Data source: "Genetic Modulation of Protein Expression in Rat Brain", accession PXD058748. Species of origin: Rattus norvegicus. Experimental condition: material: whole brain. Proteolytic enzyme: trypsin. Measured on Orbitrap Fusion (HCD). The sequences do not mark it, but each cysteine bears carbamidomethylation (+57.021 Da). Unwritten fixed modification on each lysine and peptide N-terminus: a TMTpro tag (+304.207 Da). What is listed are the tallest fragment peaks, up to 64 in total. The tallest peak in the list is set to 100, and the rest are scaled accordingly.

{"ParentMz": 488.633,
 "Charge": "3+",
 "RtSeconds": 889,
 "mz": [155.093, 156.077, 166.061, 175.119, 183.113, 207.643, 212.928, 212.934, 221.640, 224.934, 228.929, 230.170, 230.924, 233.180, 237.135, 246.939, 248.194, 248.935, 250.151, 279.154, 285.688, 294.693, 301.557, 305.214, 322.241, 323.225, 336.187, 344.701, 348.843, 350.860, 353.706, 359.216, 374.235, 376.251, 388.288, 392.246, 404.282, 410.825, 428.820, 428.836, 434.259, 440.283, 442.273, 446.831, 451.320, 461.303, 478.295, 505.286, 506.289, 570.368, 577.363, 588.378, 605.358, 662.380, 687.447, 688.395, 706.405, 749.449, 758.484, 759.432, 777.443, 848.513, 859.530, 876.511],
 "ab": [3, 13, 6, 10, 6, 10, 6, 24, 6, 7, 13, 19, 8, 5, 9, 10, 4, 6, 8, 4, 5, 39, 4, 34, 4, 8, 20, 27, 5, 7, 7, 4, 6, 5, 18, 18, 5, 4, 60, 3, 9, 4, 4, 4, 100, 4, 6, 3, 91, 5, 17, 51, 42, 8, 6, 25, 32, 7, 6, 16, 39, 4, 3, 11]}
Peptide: SNVTAVHK (secure, 99%)
Theoretical neutral mass: 1462.8753 Da | Explained intensity: 59% | Bonds covered: 7 of 7 | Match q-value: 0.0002 | From protein: Isocitrate dehydrogenase [NAD] subunit alpha, mitochondrial (Idh3a, Q99NA5) | Position in protein: 193-200 | Protein's organism: Rattus norvegicus | Neutral mass: 1462.877 Da | Order not fixed by the main ion series: none
Annotated peaks: 237.135 = int VH | 294.693 = y2^2 | 305.214 = tag ion | 392.246 = b1 | 451.320 = y1 | 478.295 = a2 | 506.289 = b2 | 570.368 = y2-H2O | 577.363 = a3 | 588.378 = y2 | 605.358 = b3 | 687.447 = y3 | 688.395 = b4-H2O | 706.405 = b4 | 749.449 = a5 | 758.484 = y4 | 759.432 = b5-H2O | 777.443 = b5 | 848.513 = a6 | 859.530 = y5 | 876.511 = b6